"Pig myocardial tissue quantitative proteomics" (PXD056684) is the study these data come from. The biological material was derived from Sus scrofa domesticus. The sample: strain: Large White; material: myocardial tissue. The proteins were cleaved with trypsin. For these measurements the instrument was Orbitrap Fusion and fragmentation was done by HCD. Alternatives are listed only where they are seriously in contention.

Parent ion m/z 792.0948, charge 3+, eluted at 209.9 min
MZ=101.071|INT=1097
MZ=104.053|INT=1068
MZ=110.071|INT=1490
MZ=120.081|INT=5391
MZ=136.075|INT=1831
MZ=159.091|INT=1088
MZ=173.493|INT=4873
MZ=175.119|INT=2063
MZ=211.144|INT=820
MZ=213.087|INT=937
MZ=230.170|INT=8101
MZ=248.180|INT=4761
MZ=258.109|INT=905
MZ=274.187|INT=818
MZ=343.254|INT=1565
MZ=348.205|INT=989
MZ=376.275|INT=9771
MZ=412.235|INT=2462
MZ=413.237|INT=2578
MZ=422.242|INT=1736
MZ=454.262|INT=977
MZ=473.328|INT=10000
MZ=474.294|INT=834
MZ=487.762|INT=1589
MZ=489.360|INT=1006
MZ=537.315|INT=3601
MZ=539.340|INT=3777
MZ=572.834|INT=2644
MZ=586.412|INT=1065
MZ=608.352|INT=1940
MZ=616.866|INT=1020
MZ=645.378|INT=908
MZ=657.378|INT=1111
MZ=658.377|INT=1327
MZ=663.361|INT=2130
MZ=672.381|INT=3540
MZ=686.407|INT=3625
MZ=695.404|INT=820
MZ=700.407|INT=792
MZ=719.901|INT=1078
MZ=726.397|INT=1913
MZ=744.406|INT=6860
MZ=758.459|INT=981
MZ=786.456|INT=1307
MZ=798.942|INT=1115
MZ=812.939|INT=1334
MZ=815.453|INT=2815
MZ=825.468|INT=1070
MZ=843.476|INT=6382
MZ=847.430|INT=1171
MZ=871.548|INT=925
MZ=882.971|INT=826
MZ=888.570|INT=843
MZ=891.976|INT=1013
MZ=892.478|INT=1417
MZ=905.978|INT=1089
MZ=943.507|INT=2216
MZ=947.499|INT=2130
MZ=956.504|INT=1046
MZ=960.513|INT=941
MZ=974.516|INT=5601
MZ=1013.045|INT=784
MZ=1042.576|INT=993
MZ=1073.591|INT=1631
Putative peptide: [+229.1629]-VQAESVMVSTAVQEFYK[+229.1629] - near certain, 99%
PTMs: a TMT 6/10/11-plex tag on the N-terminus and a TMT 6/10/11-plex tag on K17 | Theoretical neutral mass: 2373.2656 Da | Error: -1.3 ppm | Matched intensity: 46% | Residues the ladder does not order: V1-E4, S9-A11
Assignments:
101.071	Imm-Q
104.053	Imm-M
120.081	Imm-F
136.075	Imm-Y
230.170	whole tag
376.275	y1
539.340	y2
657.378	b4
686.407	y3
726.397	b5-H2O
744.406	b5
815.453	y4
825.468	b6-H2O
843.476	b6
943.507	y5
956.504	b7-H2O
974.516	b7
1042.576	y6
1073.591	b8